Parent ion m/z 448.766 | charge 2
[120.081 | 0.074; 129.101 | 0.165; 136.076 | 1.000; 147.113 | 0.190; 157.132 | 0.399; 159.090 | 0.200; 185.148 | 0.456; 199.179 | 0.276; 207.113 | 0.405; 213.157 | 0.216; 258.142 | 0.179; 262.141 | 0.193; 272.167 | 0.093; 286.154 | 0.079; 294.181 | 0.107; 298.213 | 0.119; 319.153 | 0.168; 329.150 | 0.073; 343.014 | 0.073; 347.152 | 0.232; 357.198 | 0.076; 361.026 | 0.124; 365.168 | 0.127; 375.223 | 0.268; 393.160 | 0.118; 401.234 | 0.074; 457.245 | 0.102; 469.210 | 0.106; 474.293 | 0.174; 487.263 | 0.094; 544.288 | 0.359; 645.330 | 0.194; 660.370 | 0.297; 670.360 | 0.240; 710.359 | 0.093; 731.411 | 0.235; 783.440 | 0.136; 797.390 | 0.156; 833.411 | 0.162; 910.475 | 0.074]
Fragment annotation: immonium Y = 136.076, a(2) = 199.179, y(5) = 670.360, y(1) = 147.113, y(1)-H2O = 129.101, y(6) = 783.440, y(2) = 294.181, y(3) = 457.245, immonium F = 120.081
Proposed sequence: IINVYFK (good)
Modified residues: none; Formula: C45H69N9O10; Calculated mass: 895.5167 Da; Explained intensity: 29%; Stretches of unproven order: N3-V4

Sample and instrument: Protease: trypsin.